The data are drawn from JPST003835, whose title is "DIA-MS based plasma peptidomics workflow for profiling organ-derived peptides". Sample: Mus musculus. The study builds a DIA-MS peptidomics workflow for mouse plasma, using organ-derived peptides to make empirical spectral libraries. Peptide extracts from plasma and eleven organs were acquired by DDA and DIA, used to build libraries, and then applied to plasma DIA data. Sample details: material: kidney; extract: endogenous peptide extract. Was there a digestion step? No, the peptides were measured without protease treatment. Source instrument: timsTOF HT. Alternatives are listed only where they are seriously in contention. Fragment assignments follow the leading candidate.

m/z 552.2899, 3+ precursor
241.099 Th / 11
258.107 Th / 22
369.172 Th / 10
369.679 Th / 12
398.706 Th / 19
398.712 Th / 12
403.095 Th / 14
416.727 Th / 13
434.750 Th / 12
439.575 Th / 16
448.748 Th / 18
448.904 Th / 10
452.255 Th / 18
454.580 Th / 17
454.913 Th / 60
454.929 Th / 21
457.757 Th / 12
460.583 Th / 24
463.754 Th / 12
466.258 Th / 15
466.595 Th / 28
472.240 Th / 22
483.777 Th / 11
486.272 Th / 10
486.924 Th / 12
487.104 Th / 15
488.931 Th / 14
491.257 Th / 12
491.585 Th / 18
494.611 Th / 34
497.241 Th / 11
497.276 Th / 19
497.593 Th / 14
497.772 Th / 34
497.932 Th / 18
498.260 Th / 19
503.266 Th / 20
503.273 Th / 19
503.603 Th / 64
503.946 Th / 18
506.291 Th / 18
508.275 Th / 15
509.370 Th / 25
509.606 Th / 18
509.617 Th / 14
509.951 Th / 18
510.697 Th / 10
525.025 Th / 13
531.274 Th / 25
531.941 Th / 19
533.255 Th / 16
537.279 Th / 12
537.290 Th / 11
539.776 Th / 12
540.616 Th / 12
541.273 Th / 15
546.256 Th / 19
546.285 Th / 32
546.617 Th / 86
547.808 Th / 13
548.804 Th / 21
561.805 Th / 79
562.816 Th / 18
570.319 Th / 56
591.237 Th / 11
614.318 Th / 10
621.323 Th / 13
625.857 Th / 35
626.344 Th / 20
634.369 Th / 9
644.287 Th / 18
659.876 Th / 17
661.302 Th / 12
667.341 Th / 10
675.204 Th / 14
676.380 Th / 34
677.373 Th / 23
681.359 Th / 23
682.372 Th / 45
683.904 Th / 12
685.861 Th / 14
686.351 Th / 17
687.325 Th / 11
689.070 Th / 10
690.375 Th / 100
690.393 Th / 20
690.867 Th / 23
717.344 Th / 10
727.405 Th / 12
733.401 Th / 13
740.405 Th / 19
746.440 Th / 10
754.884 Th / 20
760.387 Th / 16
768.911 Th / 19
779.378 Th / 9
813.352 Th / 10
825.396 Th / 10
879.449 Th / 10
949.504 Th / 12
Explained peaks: y4 = 533.255; y6 +VQ = 760.387; y11^2 = 685.861; y12^3 +R = 509.606; b7^2 = 398.706; b9^2 +VV = 497.772; b10^2 +Q = 561.805; b11^2 +K = 625.857; b12^2 +E = 690.375; y2-H2O = 258.107; y5-NH3 = 644.287; y12-H2O^2 = 754.884; b7-NH3 = 779.378; b12-H2O^2 = 681.359; precursor-H2O^3 = 546.285; precursor-NH3^3 = 546.617
Possible identities:
  GARPREEVVQKEQE	very strong
Formula: C68H115N23O25
Theoretical neutral mass: 1653.8434 Da
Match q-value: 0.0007
Measured neutral mass: 1653.848 Da